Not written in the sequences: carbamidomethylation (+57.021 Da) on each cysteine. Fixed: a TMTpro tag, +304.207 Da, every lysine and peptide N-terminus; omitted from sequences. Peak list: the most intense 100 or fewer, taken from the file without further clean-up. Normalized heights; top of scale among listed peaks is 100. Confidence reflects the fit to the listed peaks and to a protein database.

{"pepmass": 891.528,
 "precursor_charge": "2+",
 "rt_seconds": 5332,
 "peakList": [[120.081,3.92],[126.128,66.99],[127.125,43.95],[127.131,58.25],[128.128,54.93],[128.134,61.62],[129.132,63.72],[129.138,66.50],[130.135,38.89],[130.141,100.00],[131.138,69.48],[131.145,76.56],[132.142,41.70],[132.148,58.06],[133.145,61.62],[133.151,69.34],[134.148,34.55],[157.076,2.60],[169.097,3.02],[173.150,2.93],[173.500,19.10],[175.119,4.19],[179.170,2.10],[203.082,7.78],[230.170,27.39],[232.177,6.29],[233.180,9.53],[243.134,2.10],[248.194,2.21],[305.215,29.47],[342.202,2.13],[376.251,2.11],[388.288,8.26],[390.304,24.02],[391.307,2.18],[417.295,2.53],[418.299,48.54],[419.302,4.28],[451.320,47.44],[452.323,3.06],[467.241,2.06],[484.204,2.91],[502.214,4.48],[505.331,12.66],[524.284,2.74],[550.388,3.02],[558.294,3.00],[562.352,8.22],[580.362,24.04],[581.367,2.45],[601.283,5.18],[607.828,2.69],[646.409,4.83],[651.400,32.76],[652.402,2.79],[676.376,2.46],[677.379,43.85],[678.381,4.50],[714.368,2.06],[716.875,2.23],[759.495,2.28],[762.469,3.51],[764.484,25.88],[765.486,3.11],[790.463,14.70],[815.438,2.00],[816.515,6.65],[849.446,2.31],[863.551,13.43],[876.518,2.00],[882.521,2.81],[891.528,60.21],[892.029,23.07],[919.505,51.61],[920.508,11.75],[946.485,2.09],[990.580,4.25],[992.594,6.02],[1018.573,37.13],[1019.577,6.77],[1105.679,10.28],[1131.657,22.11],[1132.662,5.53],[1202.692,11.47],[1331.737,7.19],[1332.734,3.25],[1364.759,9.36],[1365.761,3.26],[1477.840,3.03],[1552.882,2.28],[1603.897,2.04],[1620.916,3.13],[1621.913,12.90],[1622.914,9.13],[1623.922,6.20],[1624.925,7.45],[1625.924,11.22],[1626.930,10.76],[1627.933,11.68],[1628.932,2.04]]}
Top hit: ISGDLEVLAEK, 99%
Modified residues: only the fixed ones
Elemental formula: C67[13C]14H138N14[15N]4O25
Theoretical neutral mass: 1781.0432 Da
Intensity explained: 87%
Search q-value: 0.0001
Precursor neutral mass: 1781.041 Da
Labelled peaks:
reporter: 126.128
reporter: 127.125
reporter: 127.131
reporter: 128.128
reporter: 128.134
reporter: 129.132
reporter: 129.138
reporter: 130.135
reporter: 130.141
reporter: 131.138
reporter: 131.145
reporter: 132.142
reporter: 132.148
reporter: 133.145
reporter: 133.151
reporter: 134.148
internal-LE: 243.134
intact tag: 305.215
internal-LEV: 342.202
a1: 390.304
a1 iso1: 391.307
b1: 418.299
b1 iso1: 419.302
y1: 451.320
y1 iso1: 452.323
b2: 505.331
b3: 562.352
y2: 580.362
y2 iso1: 581.367
y3: 651.400
y3 iso1: 652.402
b4: 677.379
b4 iso1: 678.381
a5: 762.469
y4: 764.484
y4 iso1: 765.486
b5: 790.463
y5: 863.551
p-H2O++: 882.521
p++: 891.528
p++ iso1: 892.029
b6: 919.505
b6 iso1: 920.508
a7: 990.580
y6: 992.594
b7: 1018.573
b7 iso1: 1019.577
y7: 1105.679
b8: 1131.657
b8 iso1: 1132.662
b9: 1202.692
b10: 1331.737
b10 iso1: 1332.734
y10: 1364.759
y10 iso1: 1365.761

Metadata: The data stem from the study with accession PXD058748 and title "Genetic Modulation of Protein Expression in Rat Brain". Species of origin: Rattus norvegicus. Sample conditions: material: whole brain. Digestion: trypsin. Spectra were acquired by HCD fragmentation; the instrument was Orbitrap Fusion.